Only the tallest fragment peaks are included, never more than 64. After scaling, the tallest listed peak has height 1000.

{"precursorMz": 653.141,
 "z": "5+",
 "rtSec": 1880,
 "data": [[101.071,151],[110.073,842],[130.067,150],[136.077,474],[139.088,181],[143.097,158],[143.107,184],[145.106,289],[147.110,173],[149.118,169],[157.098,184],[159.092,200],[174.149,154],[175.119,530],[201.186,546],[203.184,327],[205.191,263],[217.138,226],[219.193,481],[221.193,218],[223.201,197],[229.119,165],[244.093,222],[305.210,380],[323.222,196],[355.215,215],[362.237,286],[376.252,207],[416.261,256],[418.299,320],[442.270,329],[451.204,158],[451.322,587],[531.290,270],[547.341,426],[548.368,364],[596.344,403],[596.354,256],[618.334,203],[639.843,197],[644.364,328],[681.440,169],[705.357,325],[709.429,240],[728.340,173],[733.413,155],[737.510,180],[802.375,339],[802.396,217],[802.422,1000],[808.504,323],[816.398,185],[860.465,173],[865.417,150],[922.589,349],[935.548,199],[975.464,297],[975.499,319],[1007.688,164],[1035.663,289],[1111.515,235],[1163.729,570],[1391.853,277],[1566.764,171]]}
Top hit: (itraq8)-GPHLVQSDGTVPFWAHAGNAIPSSDQIR
Posterior probability: 0.90
Modified residues: an iTRAQ 8-plex tag on the N-terminus
Formula: C138[13C]7H221N42[15N]O43
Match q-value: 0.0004
Protein match: L-type lectin-like domain-containing protein (LMAN1, A0ABI7XWC2)
Protein positions: 62-89
Organism: Felis catus
Stretches of unproven order: P2-H3, Q6-I21, Q26-I27
What each peak is: 110.073: imm. H, 175.119: y1, 596.344: b3, 705.357: y6, 808.504: b5, 362.237: b1, 531.290: y4, 416.261: y3, 709.429: b4, 1111.515: y21-NH3^2+, 802.396: y7, 355.215: b4^2+, 159.092: imm. W, 639.843: b10-H2O^2+, 681.440: a4, 101.071: imm. Q

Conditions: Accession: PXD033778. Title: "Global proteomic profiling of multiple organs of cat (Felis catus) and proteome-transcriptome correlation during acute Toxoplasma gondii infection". The sample was obtained from Felis catus. The sample: time: 7 days post-infection. enzyme=trypsin. The spectra were recorded on TripleTOF 5600.